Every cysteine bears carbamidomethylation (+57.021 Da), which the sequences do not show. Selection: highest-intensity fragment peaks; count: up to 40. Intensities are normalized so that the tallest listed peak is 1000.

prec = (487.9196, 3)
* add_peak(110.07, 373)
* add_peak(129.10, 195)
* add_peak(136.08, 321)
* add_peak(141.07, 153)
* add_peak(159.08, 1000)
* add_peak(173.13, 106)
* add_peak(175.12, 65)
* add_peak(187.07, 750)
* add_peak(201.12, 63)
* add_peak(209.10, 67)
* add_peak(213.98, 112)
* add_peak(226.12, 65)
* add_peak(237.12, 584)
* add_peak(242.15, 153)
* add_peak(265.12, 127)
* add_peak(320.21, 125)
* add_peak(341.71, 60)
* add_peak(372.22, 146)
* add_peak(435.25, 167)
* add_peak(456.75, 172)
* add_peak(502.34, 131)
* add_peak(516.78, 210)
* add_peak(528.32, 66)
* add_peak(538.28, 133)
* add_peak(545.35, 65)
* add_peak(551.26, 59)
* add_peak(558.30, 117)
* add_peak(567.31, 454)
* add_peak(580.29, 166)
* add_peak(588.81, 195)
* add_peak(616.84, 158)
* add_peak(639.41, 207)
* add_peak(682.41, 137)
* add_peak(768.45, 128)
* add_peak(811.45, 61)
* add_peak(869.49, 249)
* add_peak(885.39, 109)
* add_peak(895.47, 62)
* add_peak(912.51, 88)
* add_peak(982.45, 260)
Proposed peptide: DAVTYTEHAK[Carbamyl]RK [moderate, 65%]; something else [very weak, 35%]
Measured neutral mass: 1460.737 Da
Marked peaks:
* add_peak(110.07, 373) "imm H"
* add_peak(129.10, 195) "y1-H2O"
* add_peak(136.08, 321) "imm Y"
* add_peak(141.07, 153) "unknown"
* add_peak(159.08, 1000) "a2"
* add_peak(173.13, 106) "VT-CO internal"
* add_peak(175.12, 65) "unknown"
* add_peak(187.07, 750) "b2"
* add_peak(201.12, 63) "VT internal"
* add_peak(209.10, 67) "HA internal"
* add_peak(213.98, 112) "unknown"
* add_peak(226.12, 65) "unknown"
* add_peak(237.12, 584) "TY-CO internal"
* add_peak(242.15, 153) "unknown"
* add_peak(265.12, 127) "TY internal"
* add_peak(320.21, 125) "unknown"
* add_peak(341.71, 60) "y5²⁺"
* add_peak(372.22, 146) "unknown"
* add_peak(435.25, 167) "unknown"
* add_peak(456.75, 172) "y7²⁺"
* add_peak(502.34, 131) "unknown"
* add_peak(516.78, 210) "unknown"
* add_peak(528.32, 66) "y4-NH3"
* add_peak(538.28, 133) "y8²⁺"
* add_peak(545.35, 65) "y4"
* add_peak(551.26, 59) "unknown"
* add_peak(558.30, 117) "unknown"
* add_peak(567.31, 454) "unknown"
* add_peak(580.29, 166) "y9-NH3²⁺"
* add_peak(588.81, 195) "y9²⁺"
* add_peak(616.84, 158) "unknown"
* add_peak(639.41, 207) "unknown"
* add_peak(682.41, 137) "y5"
* add_peak(768.45, 128) "unknown"
* add_peak(811.45, 61) "y6"
* add_peak(869.49, 249) "unknown"
* add_peak(885.39, 109) "unknown"
* add_peak(895.47, 62) "y7-NH3"
* add_peak(912.51, 88) "y7"
* add_peak(982.45, 260) "unknown"

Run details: The sample derives from Dreissena polymorpha. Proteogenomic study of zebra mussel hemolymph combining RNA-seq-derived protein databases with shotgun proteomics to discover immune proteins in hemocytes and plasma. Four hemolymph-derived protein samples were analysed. The proteins underwent trypsin digestion. Measurements were performed with Q Exactive as the instrument.